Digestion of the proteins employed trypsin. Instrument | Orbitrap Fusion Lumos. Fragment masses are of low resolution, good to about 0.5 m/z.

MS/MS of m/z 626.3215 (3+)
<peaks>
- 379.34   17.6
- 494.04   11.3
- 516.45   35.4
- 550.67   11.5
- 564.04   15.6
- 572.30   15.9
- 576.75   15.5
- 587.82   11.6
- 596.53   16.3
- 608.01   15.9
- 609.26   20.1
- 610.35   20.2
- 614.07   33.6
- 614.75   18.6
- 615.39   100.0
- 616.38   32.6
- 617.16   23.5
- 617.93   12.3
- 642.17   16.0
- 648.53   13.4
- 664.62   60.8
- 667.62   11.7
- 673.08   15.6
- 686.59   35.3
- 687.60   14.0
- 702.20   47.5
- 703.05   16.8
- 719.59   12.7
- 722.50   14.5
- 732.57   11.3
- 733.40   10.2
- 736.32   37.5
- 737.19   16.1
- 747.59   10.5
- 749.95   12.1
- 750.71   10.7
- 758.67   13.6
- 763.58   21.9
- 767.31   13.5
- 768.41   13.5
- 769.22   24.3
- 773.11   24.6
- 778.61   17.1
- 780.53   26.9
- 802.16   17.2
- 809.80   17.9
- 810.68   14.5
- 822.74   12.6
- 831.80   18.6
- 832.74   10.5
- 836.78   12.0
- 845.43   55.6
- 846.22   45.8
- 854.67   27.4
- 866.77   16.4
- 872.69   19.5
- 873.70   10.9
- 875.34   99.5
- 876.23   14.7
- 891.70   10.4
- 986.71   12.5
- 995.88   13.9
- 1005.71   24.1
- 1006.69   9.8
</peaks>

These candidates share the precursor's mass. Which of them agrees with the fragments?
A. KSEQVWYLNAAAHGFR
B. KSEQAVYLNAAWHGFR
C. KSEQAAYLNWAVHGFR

Answer: C

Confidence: confident, 99%
Peaks accounted for:
- 379.34: y3
- 494.04: y8(2+)
- 516.45: y4
- 550.67: y9(2+)
- 596.53: b10(2+)
- 615.39: y5 or b6
- 667.62: y11(2+)
- 686.59: y6
- 687.60: y6 M+1
- 749.95: b13(2+)
- 767.31: y13(2+)
- 778.61: b7 or b14(2+)
- 831.80: y14(2+)
- 872.69: y7
- 873.70: y7 M+1
- 875.34: y15(2+)
- 891.70: b8
- 986.71: y8
- 1005.71: b9
- 1006.69: b9 M+1